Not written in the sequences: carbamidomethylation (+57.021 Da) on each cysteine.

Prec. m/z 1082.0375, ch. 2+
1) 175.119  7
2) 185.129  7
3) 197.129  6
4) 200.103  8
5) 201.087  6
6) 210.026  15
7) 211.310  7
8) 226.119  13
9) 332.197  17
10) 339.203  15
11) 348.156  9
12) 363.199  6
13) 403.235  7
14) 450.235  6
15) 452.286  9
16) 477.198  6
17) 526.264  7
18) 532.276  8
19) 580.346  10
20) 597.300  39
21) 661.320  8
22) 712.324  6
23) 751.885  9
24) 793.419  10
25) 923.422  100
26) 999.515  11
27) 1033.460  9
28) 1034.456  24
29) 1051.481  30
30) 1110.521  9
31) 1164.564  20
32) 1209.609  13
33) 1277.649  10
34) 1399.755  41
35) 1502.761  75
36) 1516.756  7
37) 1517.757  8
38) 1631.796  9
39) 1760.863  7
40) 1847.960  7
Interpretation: ALFAEQ[Deamidated]PQLIQPGGN[Deamidated]AYTSR
Confidence: near certain, 99%
PTMs: deamidation on Q6 and deamidation on N15 | Chemical formula: C96H147N25O32 | Precursor mass error: -1.8 ppm | Share of listed intensity explained: 75% | Cleavages seen: 14 of 19 | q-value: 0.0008 | Protein match: C-phycocyanin beta subunit (cpcB, Q54714) | Position in protein: 58-77 | Species: Synechocystis sp. | Neutral mass: 2162.060 Da
Ion assignments: 923.422 -> y9 | 1502.761 -> y14 | 597.300 -> y5 | 1051.481 -> y10 | 1034.456 -> y10-17 | 1164.564 -> y11 | 332.197 -> b3 | 339.203 -> PQL internal | 226.119 -> PQ internal | 999.515 -> b9 | 1277.649 -> y12 | 580.346 -> PQLIQ internal | 751.885 -> y14^2 | 1631.796 -> y15 | 452.286 -> PQLI internal | 348.156 -> FAE internal | 532.276 -> b5 | 661.320 -> b6 | 403.235 -> b4 | 175.119 -> y1 | 185.129 -> b2 | 526.264 -> y4 | 201.087 -> AE internal | 477.198 -> FAEQ[Deamidated] internal | 712.324 -> y6 | 363.199 -> y3

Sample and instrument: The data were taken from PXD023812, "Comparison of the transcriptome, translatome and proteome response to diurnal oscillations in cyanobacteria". Source organism: Synechocystis sp. PCC 6803 substr. GT-I. Bead-beating lysis in 8 M urea/TEAB, DTT/CAA reduction-alkylation, Lys-C then trypsin digestion, C18 Sep-Pak cleanup; nanoLC on 50 cm C18 column, 90 min gradient, Q Exactive HF data-dependent Top 8 acquisition. Conditions of this sample: strain: PCC 6803 substrain GT-I; material: cells; medium: BG-11; setting: turbidostat photobioreactor, artificial day-night light regime, 7% CO2. Enzymatic digestion was performed using trypsin. Note that the data were acquired on Q Exactive HF with HCD fragmentation.